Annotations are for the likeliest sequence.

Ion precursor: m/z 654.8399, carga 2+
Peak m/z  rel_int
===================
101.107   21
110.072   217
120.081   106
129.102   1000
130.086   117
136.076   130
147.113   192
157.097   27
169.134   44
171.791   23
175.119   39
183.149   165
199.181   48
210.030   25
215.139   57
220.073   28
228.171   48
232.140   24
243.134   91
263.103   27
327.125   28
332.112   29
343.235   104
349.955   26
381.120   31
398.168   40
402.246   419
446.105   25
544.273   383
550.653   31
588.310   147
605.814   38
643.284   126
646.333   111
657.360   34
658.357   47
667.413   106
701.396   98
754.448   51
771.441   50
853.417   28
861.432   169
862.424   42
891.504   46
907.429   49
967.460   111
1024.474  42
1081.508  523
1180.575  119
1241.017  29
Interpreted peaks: 1081.508 [y10], 402.246 [y4], 861.432 [y8], 588.310 [y6], 136.076 [Imm-Y], 1180.575 [y11], 646.333 [p-NH3²⁺], 701.396 [y7], 907.429 [b8], 228.171 [b2], 1024.474 [y9], 175.119 [y1], 381.120 [int(GYC(cam))], 232.140 [y2], 101.107 [a1]
Proposed sequence: KVGYC(cam)IADGLGR [high, 99%]
Modifications: carbamidomethylation on C5; Formula: C56H93N17O17S; Calculated monoisotopic mass: 1307.6656 Da; Precursor error: -0.3 ppm; Matched intensity: 36%; Neutral mass: 1307.665 Da; Stretches of unproven order: A7-D8, G9-L10

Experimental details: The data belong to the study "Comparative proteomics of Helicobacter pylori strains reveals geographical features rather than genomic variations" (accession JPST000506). Sample conditions: organism: Helicobacter pylori. The proteins were cleaved with trypsin.